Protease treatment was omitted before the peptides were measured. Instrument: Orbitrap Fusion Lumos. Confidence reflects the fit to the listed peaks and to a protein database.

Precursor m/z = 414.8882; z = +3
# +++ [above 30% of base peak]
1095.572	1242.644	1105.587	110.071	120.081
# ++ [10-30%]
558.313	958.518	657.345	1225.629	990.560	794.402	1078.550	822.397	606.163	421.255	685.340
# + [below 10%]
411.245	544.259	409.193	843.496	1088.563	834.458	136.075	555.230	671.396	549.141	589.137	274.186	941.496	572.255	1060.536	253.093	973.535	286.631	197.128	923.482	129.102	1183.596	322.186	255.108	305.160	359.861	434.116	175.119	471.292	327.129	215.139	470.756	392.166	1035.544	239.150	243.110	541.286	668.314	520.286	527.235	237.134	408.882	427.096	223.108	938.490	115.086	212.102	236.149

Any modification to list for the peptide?
None to report.

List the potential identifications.
  HDRYIHVRF (0.99)

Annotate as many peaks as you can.
ion	m/z
y2	322.186
y3	421.255
y4	558.313
y5	671.396
y6	834.458
y7	990.560
y8	1105.587
b2	253.093
b3	409.193
b4	572.255
b4^2	286.631
b5	685.340
b6	822.397
y2-NH3	305.160
y4-NH3	541.286
y7-NH3	973.535
y8-NH3	1088.563
b3-NH3	392.166
b4-NH3	555.230
b5-NH3	668.314
b8-NH3	1060.536
a4	544.259
a5	657.345
a6	794.402
precursor-H2O^3	408.882
precursor	1242.644
imm H	110.071
imm F	120.081
imm Y	136.075

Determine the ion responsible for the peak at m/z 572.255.
The peak at m/z 572.255 is assigned to b4, which represents the first 4 residues (HDRY), charge 1+.